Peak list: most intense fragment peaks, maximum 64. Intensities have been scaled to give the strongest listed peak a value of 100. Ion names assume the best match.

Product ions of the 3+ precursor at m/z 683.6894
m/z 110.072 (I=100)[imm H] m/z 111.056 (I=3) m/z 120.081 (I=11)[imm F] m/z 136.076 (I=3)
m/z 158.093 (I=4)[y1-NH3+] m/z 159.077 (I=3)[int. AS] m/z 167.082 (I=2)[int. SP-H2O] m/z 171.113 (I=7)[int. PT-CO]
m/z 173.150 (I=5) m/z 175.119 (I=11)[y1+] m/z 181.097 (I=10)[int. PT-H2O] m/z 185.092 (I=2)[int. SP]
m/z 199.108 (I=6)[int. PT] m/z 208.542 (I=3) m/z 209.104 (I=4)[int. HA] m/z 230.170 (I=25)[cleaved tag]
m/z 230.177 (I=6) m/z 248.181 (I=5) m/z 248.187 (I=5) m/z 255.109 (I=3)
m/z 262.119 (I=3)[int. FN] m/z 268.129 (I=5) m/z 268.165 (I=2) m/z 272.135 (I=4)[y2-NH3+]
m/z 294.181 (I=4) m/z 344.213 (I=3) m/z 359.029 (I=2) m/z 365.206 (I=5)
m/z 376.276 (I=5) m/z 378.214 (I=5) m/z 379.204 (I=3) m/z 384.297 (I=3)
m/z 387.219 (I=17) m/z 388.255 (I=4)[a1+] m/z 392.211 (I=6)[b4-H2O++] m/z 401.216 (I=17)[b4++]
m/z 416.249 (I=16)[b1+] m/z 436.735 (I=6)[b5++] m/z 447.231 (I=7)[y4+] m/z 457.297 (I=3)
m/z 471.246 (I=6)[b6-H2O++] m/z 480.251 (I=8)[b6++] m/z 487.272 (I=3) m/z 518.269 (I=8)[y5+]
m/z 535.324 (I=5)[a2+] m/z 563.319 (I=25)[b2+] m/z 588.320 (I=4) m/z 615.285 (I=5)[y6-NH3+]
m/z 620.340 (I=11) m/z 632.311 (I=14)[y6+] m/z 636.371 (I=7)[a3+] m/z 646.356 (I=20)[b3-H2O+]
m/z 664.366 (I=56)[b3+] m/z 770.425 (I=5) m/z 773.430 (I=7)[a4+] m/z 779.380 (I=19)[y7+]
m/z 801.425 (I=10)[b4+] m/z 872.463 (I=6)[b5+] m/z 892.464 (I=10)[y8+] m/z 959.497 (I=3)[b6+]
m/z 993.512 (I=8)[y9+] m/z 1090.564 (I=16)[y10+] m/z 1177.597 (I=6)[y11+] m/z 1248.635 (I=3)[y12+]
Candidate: [TMT6plex]-WFTHASPTLFNAGTNR
Estimated confidence: 99%
Chemical formula: C91[13C]4H138N25[15N]O25; Calculated mass: 2048.0431 Da; Precursor error: +1.6 ppm; Explained intensity: 81%; Bond coverage: 13 of 15; Species: Homo sapiens; Order not shown by the fragments: G13-N15

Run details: Origin (species): Homo sapiens. The sample: run type: fraction series; material: cells; fraction: 8. Protease for the digest: trypsin. Peptides were fragmented with HCD and the spectra were recorded on Q Exactive HF.